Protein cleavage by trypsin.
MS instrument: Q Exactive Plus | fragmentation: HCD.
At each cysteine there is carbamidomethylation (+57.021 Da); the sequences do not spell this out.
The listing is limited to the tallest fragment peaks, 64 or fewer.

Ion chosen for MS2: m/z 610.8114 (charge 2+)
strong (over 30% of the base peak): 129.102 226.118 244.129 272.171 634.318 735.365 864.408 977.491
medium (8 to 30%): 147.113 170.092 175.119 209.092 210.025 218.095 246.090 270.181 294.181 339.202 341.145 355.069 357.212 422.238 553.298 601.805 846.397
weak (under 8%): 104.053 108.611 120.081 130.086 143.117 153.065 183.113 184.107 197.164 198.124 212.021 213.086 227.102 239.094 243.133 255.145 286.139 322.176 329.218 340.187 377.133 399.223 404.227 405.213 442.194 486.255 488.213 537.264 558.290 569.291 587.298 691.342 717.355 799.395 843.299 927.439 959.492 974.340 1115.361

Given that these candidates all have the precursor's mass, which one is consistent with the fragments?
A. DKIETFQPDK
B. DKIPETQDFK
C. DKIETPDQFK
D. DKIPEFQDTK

Pick C, DKIETPDQFK. Ion matches (b and y): 11 for A, 9 for B, 14 for C and 6 for D.

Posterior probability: 99%
Fragment matches:
y(1): 147.113
y(2): 294.181
y(3): 422.238
y(4): 537.264
y(5): 634.318
y(6): 735.365
y(7): 864.408
y(8): 977.491
y(9)++: 553.298
b(2): 244.129
b(3): 357.212
b(4): 486.255
b(5): 587.298
b(8): 927.439
y(1)-H2O: 129.102
y(1)-NH3: 130.086
y(3)-H2O: 404.227
y(3)-NH3: 405.213
y(6)-H2O: 717.355
y(7)-H2O: 846.397
b(2)-H2O: 226.118
b(2)-NH3: 227.102
b(3)-H2O: 339.202
b(3)-NH3: 340.187
b(5)-H2O: 569.291
a(3): 329.218
precursor-H2O++: 601.805
PD internal: 213.086
IE internal: 243.133
PDQ internal: 341.145
TPDQ internal: 442.194
PDQF internal: 488.213
imm(F): 120.081